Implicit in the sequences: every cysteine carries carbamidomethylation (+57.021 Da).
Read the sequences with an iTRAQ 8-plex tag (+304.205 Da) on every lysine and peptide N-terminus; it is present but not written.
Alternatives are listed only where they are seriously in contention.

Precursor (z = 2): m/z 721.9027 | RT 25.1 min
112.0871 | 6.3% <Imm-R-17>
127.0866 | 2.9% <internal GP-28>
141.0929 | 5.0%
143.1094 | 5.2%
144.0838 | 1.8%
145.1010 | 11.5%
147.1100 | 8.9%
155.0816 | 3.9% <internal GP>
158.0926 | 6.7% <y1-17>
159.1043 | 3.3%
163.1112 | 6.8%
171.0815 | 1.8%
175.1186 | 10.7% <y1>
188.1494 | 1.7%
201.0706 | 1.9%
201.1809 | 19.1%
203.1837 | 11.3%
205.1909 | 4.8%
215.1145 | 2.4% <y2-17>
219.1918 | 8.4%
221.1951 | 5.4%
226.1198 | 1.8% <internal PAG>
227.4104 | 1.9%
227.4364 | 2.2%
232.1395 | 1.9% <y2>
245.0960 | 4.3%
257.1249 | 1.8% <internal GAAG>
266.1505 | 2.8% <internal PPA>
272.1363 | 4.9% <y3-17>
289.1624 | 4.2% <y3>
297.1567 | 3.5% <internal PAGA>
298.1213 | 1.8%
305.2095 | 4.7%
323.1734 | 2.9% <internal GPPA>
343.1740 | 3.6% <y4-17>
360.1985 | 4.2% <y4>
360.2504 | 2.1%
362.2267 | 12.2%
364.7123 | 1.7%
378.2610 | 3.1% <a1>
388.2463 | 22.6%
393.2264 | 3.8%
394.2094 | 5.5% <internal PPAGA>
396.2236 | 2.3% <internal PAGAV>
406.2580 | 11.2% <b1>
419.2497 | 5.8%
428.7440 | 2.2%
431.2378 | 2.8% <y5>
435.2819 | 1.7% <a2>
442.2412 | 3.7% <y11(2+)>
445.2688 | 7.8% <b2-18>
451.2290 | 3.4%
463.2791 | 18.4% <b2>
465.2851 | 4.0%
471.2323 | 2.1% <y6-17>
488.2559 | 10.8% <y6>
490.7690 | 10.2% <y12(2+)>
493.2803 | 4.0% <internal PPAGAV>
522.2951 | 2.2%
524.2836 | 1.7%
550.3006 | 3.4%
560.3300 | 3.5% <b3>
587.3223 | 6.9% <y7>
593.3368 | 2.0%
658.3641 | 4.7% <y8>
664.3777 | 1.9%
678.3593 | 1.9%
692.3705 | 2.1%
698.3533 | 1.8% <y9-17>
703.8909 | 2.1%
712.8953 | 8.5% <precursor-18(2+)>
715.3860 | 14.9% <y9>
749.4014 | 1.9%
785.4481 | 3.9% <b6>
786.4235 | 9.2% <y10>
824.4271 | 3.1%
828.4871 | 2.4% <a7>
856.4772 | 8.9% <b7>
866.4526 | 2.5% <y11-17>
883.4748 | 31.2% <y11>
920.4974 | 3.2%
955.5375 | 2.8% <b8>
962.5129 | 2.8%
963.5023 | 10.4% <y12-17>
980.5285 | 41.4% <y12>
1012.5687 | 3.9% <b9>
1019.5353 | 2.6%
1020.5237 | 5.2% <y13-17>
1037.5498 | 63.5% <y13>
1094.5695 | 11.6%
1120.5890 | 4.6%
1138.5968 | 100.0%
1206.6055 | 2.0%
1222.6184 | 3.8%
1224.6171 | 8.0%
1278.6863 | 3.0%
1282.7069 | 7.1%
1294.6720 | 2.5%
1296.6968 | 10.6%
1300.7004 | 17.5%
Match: TGPPAGAVGAAGGR, 99%
PTMs: only the fixed ones | Molecular formula: C54[13C]7H103N20[15N]O19 | Precursor mass error: -2.5 ppm | Cleavages seen: 13 of 13 | Precursor neutral mass: 1441.791 Da

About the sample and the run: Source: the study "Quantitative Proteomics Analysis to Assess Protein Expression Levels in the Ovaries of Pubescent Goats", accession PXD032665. Sample: Capra hircus. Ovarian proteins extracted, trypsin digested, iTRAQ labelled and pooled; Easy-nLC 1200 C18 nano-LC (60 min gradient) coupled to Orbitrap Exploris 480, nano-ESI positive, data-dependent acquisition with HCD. Recorded for this sample: strain: Anhui white goat; material: ovary; itraq mix: prepubertal and pubertal ovaries. The proteins had been digested by trypsin.